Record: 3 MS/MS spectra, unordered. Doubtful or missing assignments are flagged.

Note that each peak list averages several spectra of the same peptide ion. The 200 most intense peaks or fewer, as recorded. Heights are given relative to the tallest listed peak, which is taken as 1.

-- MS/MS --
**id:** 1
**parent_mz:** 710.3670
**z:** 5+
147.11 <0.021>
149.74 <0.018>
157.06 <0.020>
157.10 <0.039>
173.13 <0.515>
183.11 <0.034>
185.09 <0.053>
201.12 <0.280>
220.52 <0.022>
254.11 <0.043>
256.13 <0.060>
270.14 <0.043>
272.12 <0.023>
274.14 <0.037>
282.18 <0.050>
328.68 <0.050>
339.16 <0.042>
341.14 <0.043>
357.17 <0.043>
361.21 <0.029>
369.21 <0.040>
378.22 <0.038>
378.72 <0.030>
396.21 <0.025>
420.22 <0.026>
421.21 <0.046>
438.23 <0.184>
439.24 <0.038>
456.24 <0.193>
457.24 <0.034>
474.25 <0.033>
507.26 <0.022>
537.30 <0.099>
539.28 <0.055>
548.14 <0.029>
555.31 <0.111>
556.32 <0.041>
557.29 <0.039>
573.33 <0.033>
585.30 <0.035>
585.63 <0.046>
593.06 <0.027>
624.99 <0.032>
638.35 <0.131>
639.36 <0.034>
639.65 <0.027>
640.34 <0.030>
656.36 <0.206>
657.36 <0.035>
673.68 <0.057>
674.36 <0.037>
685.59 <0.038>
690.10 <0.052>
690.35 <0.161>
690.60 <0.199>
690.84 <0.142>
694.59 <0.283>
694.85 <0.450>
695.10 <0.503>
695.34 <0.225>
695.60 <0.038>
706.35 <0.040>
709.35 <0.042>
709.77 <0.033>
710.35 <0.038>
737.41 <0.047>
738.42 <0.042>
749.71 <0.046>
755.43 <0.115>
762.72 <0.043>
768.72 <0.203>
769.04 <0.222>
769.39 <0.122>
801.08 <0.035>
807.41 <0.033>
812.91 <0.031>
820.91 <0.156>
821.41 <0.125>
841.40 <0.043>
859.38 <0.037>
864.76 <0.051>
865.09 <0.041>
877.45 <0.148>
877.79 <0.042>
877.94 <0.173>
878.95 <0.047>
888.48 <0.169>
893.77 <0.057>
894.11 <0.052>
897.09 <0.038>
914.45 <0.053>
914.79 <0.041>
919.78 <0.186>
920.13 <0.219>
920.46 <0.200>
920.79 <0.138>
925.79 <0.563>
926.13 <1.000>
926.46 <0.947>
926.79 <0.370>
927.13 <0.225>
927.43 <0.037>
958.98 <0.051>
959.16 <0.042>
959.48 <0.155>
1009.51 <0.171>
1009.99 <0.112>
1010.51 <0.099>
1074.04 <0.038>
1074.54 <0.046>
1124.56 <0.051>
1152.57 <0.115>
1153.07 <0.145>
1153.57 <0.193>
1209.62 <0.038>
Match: SLSSVVTVPSSSLGTQTYIC[Carbamidomethyl]NVNHKPSNTKVDK (99%)
Mods: carbamidomethylation on C20; Molecular formula: C151H251N43O53S; Residues the ladder does not order: S1-L2, S3-V5, T7-V8, P9-L13, T15-Q16, C20-N21, V22-K25, S27-K30, V31-D32
Assigned peaks:
926.13 → y25+++ iso1
926.46 → y25+++ iso2
925.79 → y25+++
173.13 → a2
926.79 → y25+++ iso3
201.12 → b2
769.04 → y20+++ iso1
920.13 → b26+++ iso1
656.36 → b7-H2O
768.72 → y20+++
920.46 → b26+++ iso2
1153.57 → y20++ iso2
456.24 → y12+++
919.78 → b26+++
877.94 → y15++ iso1
1009.51 → y17++
888.48 → y8
820.91 → y14++
877.45 → y15++
1153.07 → y20++ iso1
920.79 → b26+++ iso3
821.41 → y14++ iso1
769.39 → y20+++ iso2
755.43 → b8-H2O
1152.57 → y20++
1009.99 → y17++ iso1
555.31 → b6-H2O
1010.51 → y17++ iso2
256.13 → SSV-H2O internal
185.09 → PS internal
958.98 → y16++
749.71 → y19+++
585.63 → y15+++ iso1
254.11 → PSS-H2O internal
357.17 → b4-H2O
270.14 → b3-H2O
556.32 → b6-H2O iso1
157.10 → PS-CO internal
274.14 → SSV internal
585.30 → y15+++
657.36 → b7-H2O iso1
183.11 → b2-H2O
573.33 → b6
474.25 → b5
361.21 → y3
639.65 → y16+++
272.12 → PSS internal
147.11 → y1

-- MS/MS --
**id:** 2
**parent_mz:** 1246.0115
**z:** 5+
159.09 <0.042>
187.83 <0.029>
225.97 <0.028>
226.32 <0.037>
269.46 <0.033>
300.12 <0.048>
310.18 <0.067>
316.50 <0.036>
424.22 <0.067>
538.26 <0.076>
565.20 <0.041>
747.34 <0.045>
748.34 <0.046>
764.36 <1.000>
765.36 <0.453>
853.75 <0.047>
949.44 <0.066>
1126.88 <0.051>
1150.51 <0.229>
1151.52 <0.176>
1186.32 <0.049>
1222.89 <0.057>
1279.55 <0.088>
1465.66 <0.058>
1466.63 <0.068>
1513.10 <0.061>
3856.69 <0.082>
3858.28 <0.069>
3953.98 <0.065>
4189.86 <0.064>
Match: AKGQPREPQVYTLPPSREEM[Oxidation]TKNQVSLTC[Carbamidomethyl]LVKGFYPSDIAVEWESNGQPENNYK (30%) or AKGQPREPQVYTLPPSREEMTKNQVSLTC[Carbamidomethyl]LVKGFYPSDIAVEW[Oxidation]ESNGQPENNYK (5%)
The peaks do not settle the modification site.
Assigned peaks (first sequence):
764.36 → y6
765.36 → y6 iso1
1150.51 → y10
1151.52 → y10 iso1
1279.55 → y11
538.26 → y4
424.22 → y3
310.18 → y2
949.44 → y8
1465.66 → y12
300.12 → PSD internal
747.34 → y6-NH3
159.09 → W immonium

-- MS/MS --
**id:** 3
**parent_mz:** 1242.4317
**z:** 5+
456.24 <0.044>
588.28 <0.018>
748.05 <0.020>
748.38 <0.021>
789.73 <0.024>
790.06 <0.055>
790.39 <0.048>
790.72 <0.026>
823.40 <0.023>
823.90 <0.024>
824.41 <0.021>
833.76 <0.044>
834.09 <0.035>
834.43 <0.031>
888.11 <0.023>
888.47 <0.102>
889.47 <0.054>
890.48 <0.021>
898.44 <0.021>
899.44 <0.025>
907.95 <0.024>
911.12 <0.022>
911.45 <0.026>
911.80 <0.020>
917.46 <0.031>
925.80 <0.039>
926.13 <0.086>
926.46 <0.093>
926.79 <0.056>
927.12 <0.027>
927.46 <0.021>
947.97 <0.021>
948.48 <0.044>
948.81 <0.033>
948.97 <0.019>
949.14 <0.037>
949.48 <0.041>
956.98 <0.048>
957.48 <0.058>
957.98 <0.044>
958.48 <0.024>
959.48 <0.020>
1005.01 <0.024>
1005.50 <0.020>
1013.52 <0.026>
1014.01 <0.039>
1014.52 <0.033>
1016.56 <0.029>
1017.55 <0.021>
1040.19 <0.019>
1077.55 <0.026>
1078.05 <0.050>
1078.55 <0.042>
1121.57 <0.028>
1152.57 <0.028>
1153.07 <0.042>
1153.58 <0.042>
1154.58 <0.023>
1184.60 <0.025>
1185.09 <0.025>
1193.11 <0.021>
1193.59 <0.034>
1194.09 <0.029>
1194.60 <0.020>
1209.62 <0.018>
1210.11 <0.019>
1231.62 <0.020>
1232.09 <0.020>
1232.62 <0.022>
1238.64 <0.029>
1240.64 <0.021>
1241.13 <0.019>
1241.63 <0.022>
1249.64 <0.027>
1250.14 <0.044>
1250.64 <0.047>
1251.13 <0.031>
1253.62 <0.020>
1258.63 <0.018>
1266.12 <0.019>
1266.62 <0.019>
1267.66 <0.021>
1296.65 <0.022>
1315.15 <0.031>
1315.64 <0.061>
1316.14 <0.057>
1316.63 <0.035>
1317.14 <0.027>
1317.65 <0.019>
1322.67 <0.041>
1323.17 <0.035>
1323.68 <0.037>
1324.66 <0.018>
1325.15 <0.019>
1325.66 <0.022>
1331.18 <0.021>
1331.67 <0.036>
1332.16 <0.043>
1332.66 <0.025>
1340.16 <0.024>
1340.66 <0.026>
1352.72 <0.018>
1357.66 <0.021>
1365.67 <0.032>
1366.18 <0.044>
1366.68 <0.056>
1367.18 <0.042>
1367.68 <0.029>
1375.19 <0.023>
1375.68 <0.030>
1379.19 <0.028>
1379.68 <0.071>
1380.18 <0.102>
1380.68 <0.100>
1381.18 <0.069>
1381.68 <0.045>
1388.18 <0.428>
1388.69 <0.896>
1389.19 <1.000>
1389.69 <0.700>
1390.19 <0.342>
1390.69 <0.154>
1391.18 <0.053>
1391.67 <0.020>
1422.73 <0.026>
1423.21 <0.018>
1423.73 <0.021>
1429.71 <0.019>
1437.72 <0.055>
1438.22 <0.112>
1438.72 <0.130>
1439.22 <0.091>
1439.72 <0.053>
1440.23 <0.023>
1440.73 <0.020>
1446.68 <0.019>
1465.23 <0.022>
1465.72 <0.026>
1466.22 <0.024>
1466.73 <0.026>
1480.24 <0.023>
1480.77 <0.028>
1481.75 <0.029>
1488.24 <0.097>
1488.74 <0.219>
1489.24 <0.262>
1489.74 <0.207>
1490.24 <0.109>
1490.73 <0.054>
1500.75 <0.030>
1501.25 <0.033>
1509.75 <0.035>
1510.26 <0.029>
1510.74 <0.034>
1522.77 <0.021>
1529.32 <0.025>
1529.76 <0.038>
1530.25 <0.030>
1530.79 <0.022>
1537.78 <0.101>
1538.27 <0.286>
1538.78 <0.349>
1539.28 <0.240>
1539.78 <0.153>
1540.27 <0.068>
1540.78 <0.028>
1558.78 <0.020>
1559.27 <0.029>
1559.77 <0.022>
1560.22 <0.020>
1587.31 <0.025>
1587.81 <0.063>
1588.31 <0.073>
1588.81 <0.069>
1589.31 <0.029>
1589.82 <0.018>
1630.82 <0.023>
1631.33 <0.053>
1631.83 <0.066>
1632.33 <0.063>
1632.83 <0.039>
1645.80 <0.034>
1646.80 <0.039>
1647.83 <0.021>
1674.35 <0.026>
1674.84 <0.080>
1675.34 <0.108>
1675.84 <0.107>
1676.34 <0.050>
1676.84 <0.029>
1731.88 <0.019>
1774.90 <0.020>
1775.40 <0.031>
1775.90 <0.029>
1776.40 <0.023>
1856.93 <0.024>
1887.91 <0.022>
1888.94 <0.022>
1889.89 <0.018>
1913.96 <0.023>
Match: TVSWNSGALTSGVHTFPAVLQSSGLYSLSSVVTVPSSSLGTQTYIC[Carbamidomethyl]NVNHKPSNTKVDK (90%)
Mods: carbamidomethylation on C46; Molecular formula: C272H432N74O90S; Residues the ladder does not order: T1-N5, S6-F16, P17-V19, S22-G24, S27-L28, P35-L39, G40-C46, N47-V48, N49-H50, P52-K59
Assigned peaks:
1389.19 → y25++ iso2
1388.69 → y25++ iso1
1389.69 → y25++ iso3
1388.18 → y25++
1538.78 → y28++ iso2
1538.27 → y28++ iso1
1489.24 → y27++ iso2
1539.28 → y28++ iso3
1488.74 → y27++ iso1
1489.74 → y27++ iso3
1438.72 → y26++ iso2
1438.22 → y26++ iso1
1675.34 → y31++ iso2
1675.84 → y31++ iso3
888.47 → y8
1537.78 → y28++
1380.68 → b14-H2O iso1
1488.24 → y27++
926.46 → y25+++ iso2
1439.22 → y26++ iso3
926.13 → y25+++ iso1
1674.84 → y31++ iso1
1588.31 → y29++ iso2
1379.68 → b14-H2O
1588.81 → y29++ iso3
1631.83 → y30++ iso2
1587.81 → y29++ iso1
1632.33 → y30++ iso3
957.48 → b19++ iso1
1366.68 → b27-H2O++ iso2
926.79 → y25+++ iso3
1437.72 → y26++
889.47 → y8 iso1
1631.33 → y30++ iso1
1078.05 → b21++ iso1
956.98 → b19++
1250.64 → b25++ iso2
1381.68 → b14-H2O iso2
1366.18 → b27-H2O++ iso1
948.48 → b19-NH3++
957.98 → b19++ iso2
1250.14 → b25++ iso1
1332.16 → b26++ iso2
1367.18 → b27-H2O++ iso3
1153.07 → y20++ iso1
1078.55 → b21++ iso2
1153.58 → y20++ iso2
949.48 → b19-NH3++ iso2
1322.67 → b26-NH3++
925.80 → y25+++
1014.01 → b20++ iso1
1646.80 → b16 iso1
1323.68 → b26-NH3++ iso2
1331.67 → b26++ iso1
1509.75 → b30-NH3++
1323.17 → b26-NH3++ iso1
1193.59 → b24++ iso1
1645.80 → b16
1014.52 → b20++ iso2
1365.67 → b27-H2O++
1251.13 → b25++ iso3
1481.75 → y13 iso1
1194.09 → b24++ iso2
1559.27 → b31-H2O++ iso1
1510.26 → b30-NH3++ iso1
1016.56 → y9
1152.57 → y20++
1379.19 → y25-H2O++
1480.77 → y13
1249.64 → b25++
1422.73 → b28-NH3++
1674.35 → y31++
1077.55 → b21++
1013.52 → b20++
1184.60 → b24-NH3++
1587.31 → y29++
1332.66 → b26++ iso3
899.44 → b9-NH3
1185.09 → b24-NH3++ iso1
1005.01 → b20-NH3++
823.90 → b16++ iso1
958.48 → b19++ iso3
1630.82 → y30++
823.40 → b16++
1887.91 → b38-NH3++
1241.63 → b25-H2O++ iso2
1559.77 → b31-H2O++ iso2
898.44 → b9-H2O
1193.11 → b24++
1331.18 → b26++
824.41 → b16++ iso2
1423.73 → b28-NH3++ iso2
1240.64 → b25-H2O++
1017.55 → y9 iso1
1267.66 → y11
947.97 → b19-H2O++
890.48 → y8 iso2
1005.50 → b20-NH3++ iso1
1558.78 → b31-H2O++
1194.60 → b24++ iso3
948.97 → b19-NH3++ iso1
1241.13 → b25-H2O++ iso1
1423.21 → b28-NH3++ iso1
588.28 → b5

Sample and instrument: Fragmentation = HCD.